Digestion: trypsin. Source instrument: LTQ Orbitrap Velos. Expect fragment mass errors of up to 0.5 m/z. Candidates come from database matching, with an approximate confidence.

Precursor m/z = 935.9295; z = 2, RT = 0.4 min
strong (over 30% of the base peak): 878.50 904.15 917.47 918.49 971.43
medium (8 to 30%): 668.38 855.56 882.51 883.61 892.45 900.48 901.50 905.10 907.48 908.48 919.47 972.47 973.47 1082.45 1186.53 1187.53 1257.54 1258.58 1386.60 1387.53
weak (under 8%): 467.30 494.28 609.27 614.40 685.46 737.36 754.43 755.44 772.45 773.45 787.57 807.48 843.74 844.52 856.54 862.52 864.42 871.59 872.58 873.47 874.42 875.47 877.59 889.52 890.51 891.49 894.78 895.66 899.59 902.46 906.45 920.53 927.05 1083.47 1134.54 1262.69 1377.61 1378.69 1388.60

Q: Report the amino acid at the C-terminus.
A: Lysine (K)

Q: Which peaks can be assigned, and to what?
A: y(8) = 971.43, y(8) isotope = 972.47, b(9) = 900.48, y(10) = 1186.53, y(12) = 1386.60, y(11) = 1257.54, y(12) isotope = 1387.53, b(9) isotope = 901.50, b(9)-H2O = 882.51, y(9)-NH3 = 1082.45, y(10) isotope = 1187.53, b(7)-NH3 = 668.38, y(11) isotope = 1258.58, y(7) = 874.42, b(13) = 1377.61, p-H2O^2+ = 927.05, y(4) = 494.28, y(6) = 737.36, y(5) = 609.27, b(8) = 772.45, b(12) = 1262.69, y(9)-NH3 isotope = 1083.47, b(11) = 1134.54, b(5)-H2O = 467.30, y(7) isotope = 875.47, b(8)-H2O = 754.43, b(6) = 614.40, b(13) isotope = 1378.69

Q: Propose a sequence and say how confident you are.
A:
1) ALNSVEASQPHQDAM(ox)EK (99%)

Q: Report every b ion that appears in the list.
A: b6, b8, b9, b11, b12 and b13.

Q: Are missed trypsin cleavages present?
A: None present.